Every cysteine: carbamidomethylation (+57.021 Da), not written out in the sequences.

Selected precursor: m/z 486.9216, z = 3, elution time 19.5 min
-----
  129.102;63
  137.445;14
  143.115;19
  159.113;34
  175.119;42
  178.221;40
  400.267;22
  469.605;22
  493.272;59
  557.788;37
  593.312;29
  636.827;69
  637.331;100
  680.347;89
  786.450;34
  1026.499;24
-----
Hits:
* VSSAEGAAKEEPKR: 99%
Modified residues: none; Elemental formula: C60H103N19O23; Calculated monoisotopic mass: 1457.7474 Da; Precursor error: -3.0 ppm; Share of listed intensity explained: 74%; Backbone bonds with an ion: 8 of 13; Source protein: Non-histone chromosomal protein HMG-14 (HMGN1, P05114); Location: 6-19; Taxon: Homo sapiens; Precursor neutral mass: 1457.743 Da; Residues the ladder does not order: G6-A8, K9-E11, P12-K13
Labelled peaks:
-----
  129.102;63 ?
  137.445;14 ?
  143.115;19 ?
  159.113;34 a_2
  175.119;42 y_1
  178.221;40 ?
  400.267;22 y_3
  469.605;22 ?
  493.272;59 y_9^2+
  557.788;37 y_10^2+
  593.312;29 y_11^2+
  636.827;69 y_12^2+
  637.331;100 y_12^2+ iso1
  680.347;89 y_13^2+
  786.450;34 y_6
  1026.499;24 ?
-----

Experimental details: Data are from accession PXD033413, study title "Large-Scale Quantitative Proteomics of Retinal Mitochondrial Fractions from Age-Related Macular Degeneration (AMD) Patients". The sample is from Homo sapiens. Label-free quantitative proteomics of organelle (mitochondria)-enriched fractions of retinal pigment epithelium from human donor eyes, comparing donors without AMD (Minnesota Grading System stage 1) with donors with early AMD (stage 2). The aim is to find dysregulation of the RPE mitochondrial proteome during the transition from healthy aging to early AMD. Enzymatic digestion was performed using trypsin. Data acquired on Orbitrap Fusion Lumos.